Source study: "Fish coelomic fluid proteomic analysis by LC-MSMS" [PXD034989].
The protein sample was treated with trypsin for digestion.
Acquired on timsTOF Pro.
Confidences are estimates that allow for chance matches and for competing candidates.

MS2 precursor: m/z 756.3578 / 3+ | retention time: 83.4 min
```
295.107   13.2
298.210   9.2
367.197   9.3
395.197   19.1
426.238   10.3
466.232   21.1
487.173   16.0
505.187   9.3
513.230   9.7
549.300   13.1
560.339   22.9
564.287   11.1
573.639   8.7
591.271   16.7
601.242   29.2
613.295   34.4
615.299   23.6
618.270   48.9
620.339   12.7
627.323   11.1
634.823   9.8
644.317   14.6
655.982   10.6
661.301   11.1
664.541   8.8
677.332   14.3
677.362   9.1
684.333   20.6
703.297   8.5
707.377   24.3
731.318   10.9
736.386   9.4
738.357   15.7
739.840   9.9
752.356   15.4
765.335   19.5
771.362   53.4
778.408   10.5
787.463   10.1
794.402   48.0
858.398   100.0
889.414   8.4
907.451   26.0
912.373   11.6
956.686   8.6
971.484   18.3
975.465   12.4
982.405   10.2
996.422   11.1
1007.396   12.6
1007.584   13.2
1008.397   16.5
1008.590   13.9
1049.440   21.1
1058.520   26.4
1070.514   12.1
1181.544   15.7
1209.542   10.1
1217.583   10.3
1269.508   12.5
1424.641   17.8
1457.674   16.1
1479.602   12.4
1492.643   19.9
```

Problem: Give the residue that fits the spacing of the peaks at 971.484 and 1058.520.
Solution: The gap comes to 87.036. The residue that fits is serine (S), residue mass 87.032.

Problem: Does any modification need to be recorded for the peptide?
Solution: Yes, the peptide is modified: oxidation on M8 and oxidation on M19.

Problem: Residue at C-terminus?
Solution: It is lysine (K).

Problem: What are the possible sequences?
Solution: {"SSESNIFM(+15.99)SPISISSAFAM(+15.99)TK": "99%"}

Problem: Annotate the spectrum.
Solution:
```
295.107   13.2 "?"
298.210   9.2 "?"
367.197   9.3 "?"
395.197   19.1 "y3"
426.238   10.3 "?"
466.232   21.1 "y4"
487.173   16.0 "b5-H2O"
505.187   9.3 "b5"
513.230   9.7 "?"
549.300   13.1 "y5-CH4SO"
560.339   22.9 "?"
564.287   11.1 "?"
573.639   8.7 "?"
591.271   16.7 "?"
601.242   29.2 "b6-NH3"
613.295   34.4 "y5"
615.299   23.6 "?"
618.270   48.9 "b6"
620.339   12.7 "y6-CH4SO"
627.323   11.1 "?"
634.823   9.8 "y12++"
644.317   14.6 "?"
655.982   10.6 "?"
661.301   11.1 "?"
664.541   8.8 "?"
677.332   14.3 "?"
677.362   9.1 "?"
684.333   20.6 "y6"
703.297   8.5 "?"
707.377   24.3 "?"
731.318   10.9 "?"
736.386   9.4 "?"
738.357   15.7 "?"
739.840   9.9 "?"
752.356   15.4 "?"
765.335   19.5 "b7"
771.362   53.4 "y7"
778.408   10.5 "?"
787.463   10.1 "?"
794.402   48.0 "y8-CH4SO"
858.398   100.0 "y8"
889.414   8.4 "?"
907.451   26.0 "?"
912.373   11.6 "b8"
956.686   8.6 "?"
971.484   18.3 "y9"
975.465   12.4 "?"
982.405   10.2 "?"
996.422   11.1 "?"
1007.396   12.6 "?"
1007.584   13.2 "?"
1008.397   16.5 "?"
1008.590   13.9 "?"
1049.440   21.1 "?"
1058.520   26.4 "y10"
1070.514   12.1 "?"
1181.544   15.7 "a11"
1209.542   10.1 "b11"
1217.583   10.3 "?"
1269.508   12.5 "?"
1424.641   17.8 "?"
1457.674   16.1 "?"
1479.602   12.4 "?"
1492.643   19.9 "?"
```

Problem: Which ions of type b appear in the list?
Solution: b5, b6, b7, b8 and b11.

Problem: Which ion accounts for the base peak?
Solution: m/z 858.398 is assigned as y8, that is, the last 8 residues (SSAFAMTK), charge 1+.

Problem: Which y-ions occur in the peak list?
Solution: y3, y4, y5, y6, y7, y8, y9, y10 and y12.

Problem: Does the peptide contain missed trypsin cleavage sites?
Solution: None present.